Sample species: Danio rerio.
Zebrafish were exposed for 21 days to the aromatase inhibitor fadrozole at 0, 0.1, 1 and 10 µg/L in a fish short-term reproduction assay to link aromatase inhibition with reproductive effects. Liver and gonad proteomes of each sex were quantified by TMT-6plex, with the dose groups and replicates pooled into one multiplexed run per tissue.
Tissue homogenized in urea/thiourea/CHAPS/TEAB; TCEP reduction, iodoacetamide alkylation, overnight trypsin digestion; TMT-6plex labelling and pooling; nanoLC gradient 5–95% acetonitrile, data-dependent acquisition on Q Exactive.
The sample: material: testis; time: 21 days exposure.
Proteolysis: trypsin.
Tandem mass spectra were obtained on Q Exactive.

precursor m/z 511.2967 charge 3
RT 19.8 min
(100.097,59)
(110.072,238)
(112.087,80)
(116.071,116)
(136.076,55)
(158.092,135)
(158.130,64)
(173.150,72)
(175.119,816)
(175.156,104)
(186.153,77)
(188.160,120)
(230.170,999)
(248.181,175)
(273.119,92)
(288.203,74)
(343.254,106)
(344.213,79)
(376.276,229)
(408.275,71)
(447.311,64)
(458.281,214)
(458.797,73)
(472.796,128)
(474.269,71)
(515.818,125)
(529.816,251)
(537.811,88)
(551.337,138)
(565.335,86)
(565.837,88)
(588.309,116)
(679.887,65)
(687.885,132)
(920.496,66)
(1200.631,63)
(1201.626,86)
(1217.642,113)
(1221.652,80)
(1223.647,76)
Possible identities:
#1 [+229.1629]-LDK[+229.1629]ENALDR	50%
#2 [+229.1629]-LDK[+229.1629]ENAIDR	50%
Explained peaks for the leading candidate: 112.09 -> immonium R-NH3; 158.09 -> y(1)-NH3; 175.12 -> y(1); 230.17 -> tag ion; 273.12 -> y(2)-NH3; 343.25 -> b(1); 408.28 -> b(3)^2+; 458.28 -> b(2); 472.80 -> b(4)^2+; 474.27 -> y(4); 529.82 -> b(5)^2+; 537.81 -> y(7)^2+; 565.34 -> b(6)^2+; 565.84 -> b(6)^2+ iso1; 588.31 -> y(5)